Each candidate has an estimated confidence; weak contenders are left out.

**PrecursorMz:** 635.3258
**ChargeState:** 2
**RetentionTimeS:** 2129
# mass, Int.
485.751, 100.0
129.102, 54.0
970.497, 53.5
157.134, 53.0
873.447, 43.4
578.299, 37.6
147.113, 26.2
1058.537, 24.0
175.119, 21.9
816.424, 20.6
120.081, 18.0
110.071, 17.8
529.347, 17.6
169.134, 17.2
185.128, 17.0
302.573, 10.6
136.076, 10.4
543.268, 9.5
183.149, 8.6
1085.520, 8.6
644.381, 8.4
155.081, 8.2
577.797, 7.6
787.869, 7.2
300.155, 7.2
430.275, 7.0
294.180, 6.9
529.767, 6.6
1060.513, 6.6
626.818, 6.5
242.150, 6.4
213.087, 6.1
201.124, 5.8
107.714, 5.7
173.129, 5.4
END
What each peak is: internal-PG = 155.081 | a2 = 157.134 | y1 = 175.119 | b2 = 185.128 | internal-DP = 213.087 | b3 = 300.155 | y4 = 430.275 | y10^2 = 485.751 | y5 = 529.347 | y11^2 = 543.268 | prec-NH3^2 = 626.818 | y6 = 644.381 | y8 = 816.424 | y9 = 873.447 | y10 = 970.497 | y11 = 1085.520
Proposed sequence: AIDPGGDDVALAR
Posterior probability: 99%
Elemental formula: C53H88N16O20; Error: +0.8 ppm; Explained intensity: 58%; Backbone bonds with an ion: 8 of 12; Measured neutral mass: 1268.637 Da; Order not fixed by the main ion series: A1-I2, G6-D7, A10-A12

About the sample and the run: This one is from Frankia alni. The sample: strain: ACN14a. Proteins were cut into peptides with trypsin. These spectra were measured on Q Exactive HF.